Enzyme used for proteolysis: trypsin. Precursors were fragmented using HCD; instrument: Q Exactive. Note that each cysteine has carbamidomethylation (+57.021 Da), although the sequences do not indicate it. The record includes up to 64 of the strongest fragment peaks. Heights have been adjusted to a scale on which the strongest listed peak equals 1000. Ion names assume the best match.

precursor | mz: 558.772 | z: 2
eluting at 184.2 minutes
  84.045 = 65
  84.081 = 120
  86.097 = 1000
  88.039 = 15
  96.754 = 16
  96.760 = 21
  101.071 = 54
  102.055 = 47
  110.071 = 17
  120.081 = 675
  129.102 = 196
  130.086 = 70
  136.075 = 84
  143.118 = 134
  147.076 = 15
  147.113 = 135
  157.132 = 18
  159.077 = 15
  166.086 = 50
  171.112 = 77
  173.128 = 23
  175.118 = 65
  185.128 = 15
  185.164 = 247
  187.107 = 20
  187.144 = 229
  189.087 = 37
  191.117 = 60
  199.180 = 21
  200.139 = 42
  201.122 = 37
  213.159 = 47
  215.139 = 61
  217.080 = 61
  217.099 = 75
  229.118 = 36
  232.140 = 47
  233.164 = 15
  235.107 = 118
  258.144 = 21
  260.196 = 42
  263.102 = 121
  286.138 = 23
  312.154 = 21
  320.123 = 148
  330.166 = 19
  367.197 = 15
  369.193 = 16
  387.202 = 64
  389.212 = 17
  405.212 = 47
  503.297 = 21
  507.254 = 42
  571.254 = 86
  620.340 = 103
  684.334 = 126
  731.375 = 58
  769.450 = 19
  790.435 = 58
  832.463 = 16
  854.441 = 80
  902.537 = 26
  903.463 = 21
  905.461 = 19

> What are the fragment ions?
147.11,y1 +K
367.20,y3 +GY
571.25,y5 +GM[+15.9949]
684.33,y6 +L
854.44,y8 +GI
263.10,b2 +FD
320.12,b3 +G
129.10,y1-H2O
130.09,y1-NH3
507.25,y5-CH4SO
620.34,y6-CH4SO
235.11,a2
143.12,internal-GI-CO
171.11,internal-GI
286.14,internal-DGI
84.08,immonium K-NH3
86.10,immonium L/I
88.04,immonium D
120.08,immonium F
136.08,immonium Y

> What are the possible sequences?
FDGILGM[+15.9949]GYK
Assignment confidence: high, 99%

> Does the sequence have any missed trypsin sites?
Count: 0.

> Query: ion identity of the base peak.
m/z 86.097 is due to immonium L/I, that is, the immonium ion of leucine or isoleucine.

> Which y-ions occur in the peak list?
y1, y3, y5, y6 and y8.